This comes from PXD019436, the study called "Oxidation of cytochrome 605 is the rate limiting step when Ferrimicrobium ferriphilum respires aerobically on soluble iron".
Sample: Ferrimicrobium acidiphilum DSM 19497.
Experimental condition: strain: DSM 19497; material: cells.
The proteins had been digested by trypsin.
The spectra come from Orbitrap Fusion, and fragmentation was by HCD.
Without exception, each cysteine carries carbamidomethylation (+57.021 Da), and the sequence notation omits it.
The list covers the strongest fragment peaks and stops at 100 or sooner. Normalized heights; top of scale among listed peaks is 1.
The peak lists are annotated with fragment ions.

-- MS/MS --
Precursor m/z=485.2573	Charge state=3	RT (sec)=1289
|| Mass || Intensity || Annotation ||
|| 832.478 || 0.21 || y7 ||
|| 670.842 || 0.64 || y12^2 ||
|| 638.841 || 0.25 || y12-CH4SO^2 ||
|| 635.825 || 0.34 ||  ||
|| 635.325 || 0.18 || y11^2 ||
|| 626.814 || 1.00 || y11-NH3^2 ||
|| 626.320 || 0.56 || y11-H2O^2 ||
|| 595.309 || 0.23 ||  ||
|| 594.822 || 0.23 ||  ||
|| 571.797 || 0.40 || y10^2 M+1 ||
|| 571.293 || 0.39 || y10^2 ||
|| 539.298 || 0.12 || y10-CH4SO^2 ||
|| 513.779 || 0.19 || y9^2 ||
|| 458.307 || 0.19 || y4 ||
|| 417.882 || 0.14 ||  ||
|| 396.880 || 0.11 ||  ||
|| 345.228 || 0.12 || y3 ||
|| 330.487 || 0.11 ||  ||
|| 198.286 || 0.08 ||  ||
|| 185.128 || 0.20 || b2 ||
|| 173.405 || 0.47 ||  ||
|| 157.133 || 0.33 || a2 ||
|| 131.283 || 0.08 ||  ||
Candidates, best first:
- LAQDGHQVM(ox)LVAR [99%]
Chemical formula: C61H104N20O19S | Precursor error: -0.5 ppm | Matched intensity: 73% | Bond coverage: 7 of 12 | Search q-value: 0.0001 | Protein: Diacetyl reductase [(S)-acetoin forming] (budC, A0A0D8FRR9) | Residues: 21-33